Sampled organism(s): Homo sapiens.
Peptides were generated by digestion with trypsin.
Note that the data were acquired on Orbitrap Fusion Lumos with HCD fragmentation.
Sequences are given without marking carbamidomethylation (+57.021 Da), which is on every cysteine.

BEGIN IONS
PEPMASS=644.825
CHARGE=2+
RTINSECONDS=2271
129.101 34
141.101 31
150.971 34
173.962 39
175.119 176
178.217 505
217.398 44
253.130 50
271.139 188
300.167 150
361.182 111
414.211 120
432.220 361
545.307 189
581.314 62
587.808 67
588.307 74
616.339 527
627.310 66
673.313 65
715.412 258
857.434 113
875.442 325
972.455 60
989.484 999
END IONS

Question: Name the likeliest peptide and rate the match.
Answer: GK(gg)NCVAIAADR (confidence 99%)

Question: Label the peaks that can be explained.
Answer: [(175.119, "y1"), (300.167, "b2"), (361.182, "y3"), (414.211, "b3"), (432.220, "y4"), (545.307, "y5"), (616.339, "y6"), (673.313, "b5"), (715.412, "y7"), (857.434, "b7"), (875.442, "y8"), (972.455, "y9-NH3"), (989.484, "y9")]